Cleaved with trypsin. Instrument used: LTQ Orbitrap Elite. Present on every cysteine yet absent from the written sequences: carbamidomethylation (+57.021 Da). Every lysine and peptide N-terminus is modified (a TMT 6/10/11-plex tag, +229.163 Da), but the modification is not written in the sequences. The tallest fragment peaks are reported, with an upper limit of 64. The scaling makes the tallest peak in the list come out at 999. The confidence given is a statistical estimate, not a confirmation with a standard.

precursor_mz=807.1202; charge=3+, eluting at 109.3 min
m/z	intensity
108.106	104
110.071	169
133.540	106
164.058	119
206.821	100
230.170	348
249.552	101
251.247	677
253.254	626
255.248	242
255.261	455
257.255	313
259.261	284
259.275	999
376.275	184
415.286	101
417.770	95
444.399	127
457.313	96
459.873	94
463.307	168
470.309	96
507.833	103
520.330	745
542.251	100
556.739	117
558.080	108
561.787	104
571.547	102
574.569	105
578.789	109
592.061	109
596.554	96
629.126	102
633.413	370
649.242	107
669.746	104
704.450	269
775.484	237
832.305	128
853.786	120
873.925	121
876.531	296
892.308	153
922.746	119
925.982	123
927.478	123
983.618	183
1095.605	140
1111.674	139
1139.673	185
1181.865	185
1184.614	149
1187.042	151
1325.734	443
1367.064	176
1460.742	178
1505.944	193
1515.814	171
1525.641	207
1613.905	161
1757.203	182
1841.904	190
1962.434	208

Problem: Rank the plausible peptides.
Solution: ARPIISGSQADSMTAALGSK
Estimated probability: 0.99
Also possible: nothing close

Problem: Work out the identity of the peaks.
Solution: 520.330: y3 | 1325.734: b11 | 633.413: y4 | 230.170: intact tag | 876.531: y7 | 704.450: y5 | 775.484: y6 | 1139.673: b9 | 376.275: y1 | 463.307: y2 | 1111.674: a9

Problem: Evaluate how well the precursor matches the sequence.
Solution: The calculated value is m/z 807.1175, and the resulting error is +3.4 ppm.

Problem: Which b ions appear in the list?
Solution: b9 and b11.